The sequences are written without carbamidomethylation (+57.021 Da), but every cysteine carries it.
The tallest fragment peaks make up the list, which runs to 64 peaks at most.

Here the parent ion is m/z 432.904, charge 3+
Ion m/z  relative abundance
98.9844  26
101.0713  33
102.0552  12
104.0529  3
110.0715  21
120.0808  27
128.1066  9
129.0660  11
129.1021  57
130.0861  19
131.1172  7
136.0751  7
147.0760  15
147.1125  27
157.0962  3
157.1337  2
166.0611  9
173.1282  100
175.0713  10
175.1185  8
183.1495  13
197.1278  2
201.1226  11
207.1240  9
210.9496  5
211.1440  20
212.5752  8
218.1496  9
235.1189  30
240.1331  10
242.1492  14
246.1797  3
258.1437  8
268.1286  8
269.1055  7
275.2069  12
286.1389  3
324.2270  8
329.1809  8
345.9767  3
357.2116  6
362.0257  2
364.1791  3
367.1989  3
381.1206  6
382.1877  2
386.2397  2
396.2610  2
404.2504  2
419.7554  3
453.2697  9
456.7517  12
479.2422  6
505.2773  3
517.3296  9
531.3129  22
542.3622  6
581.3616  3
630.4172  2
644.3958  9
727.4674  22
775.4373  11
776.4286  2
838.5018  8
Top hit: SSLPHMLPSTVK
Estimated confidence: high
Formula: C57H97N15O17S
Share of listed intensity explained: 31%
Bonds covered: 8 of 11
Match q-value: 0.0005
Precursor neutral mass: 1295.690 Da
Stretches of unproven order: P8-T10
Assigned peaks: 147.11 (y1), 246.18 (y2), 531.31 (y5), 644.40 (y6), 775.44 (y7), 456.75 (y8^2), 505.28 (y9^2), 175.07 (b2), 129.10 (y1-18), 130.09 (y1-17), 367.20 (b4-18), 147.08 (a2), 268.13 (int(PST-18)), 286.14 (int(PST)), 382.19 (int(HML)), 479.24 (int(LPHM)), 104.05 (Imm-M), 110.07 (Imm-H)

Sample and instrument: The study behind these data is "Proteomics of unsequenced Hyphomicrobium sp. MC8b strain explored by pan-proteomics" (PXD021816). This one is from Hyphomicrobium sp. MC8b. Cell pellets lysed in LDS buffer with bead beating; short SDS-PAGE, single gel band in-gel trypsin digestion; nanoLC C18 90-min gradient on Q Exactive HF, Top20 data-dependent HCD, label-free quantification. Digestion of the proteins employed trypsin. The instrument was Q Exactive HF.